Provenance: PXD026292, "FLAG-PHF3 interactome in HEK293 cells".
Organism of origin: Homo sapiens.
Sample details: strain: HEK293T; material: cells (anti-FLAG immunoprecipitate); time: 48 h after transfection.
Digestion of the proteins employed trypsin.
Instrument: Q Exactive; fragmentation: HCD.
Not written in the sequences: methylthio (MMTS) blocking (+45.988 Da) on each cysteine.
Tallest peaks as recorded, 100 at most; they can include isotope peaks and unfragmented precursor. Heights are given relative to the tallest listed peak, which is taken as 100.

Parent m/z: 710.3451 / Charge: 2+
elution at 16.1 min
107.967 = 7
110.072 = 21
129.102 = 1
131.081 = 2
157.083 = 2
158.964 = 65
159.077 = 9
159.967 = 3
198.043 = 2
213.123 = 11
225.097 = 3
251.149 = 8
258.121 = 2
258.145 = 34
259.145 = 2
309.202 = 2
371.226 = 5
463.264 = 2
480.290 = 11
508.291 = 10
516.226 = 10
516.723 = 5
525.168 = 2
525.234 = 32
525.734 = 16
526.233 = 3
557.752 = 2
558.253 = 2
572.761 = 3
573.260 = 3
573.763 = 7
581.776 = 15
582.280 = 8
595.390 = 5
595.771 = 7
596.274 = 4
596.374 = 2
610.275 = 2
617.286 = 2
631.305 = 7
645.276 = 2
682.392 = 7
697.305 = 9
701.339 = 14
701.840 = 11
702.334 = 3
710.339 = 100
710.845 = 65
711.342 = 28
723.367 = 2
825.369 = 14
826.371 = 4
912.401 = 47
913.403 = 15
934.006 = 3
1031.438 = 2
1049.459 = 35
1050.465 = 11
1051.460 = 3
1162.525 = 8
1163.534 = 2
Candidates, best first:
1. SAVLHSQSSSSSSR, almost certain, 99%
Mass error: +0.5 ppm | Matched intensity: 80% | Backbone bonds with an ion: 7 of 13 | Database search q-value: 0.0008 | Protein match: Chromodomain-helicase-DNA-binding protein 1-like (CHD1L, Q86WJ1) | Location: 880-893 | Taxon: Homo sapiens
What each peak is: 610.275 (y6) | 697.305 (y7) | 825.369 (y8) | 912.401 (y9) | 1049.459 (y10) | 525.234 (y10^2) | 1162.525 (y11) | 581.776 (y11^2) | 631.305 (y12^2) | 159.077 (b2) | 258.145 (b3) | 371.226 (b4) | 508.291 (b5) | 723.367 (b7) | 1031.438 (y10-H2O) | 516.226 (y10-H2O^2) | 572.761 (y11-H2O^2) | 131.081 (a2) | 480.290 (a5) | 701.339 (parent-H2O^2) | 710.339 (parent^2) | 225.097 (int. HS) | 251.149 (int. LH) | 110.072 (imm(H)) | 516.723 (y10-H2O^2 M+1) | 525.734 (y10^2 M+1) | 526.233 (y10^2 M+2) | 573.260 (y11-H2O^2 M+1) | 582.280 (y11^2 M+1) | 701.840 (parent-H2O^2 M+1) | 710.845 (parent^2 M+1) | 711.342 (parent^2 M+2) | 826.371 (y8 M+1) | 913.403 (y9 M+1) | 1050.465 (y10 M+1) | 1051.460 (y10 M+2) | 1163.534 (y11 M+1)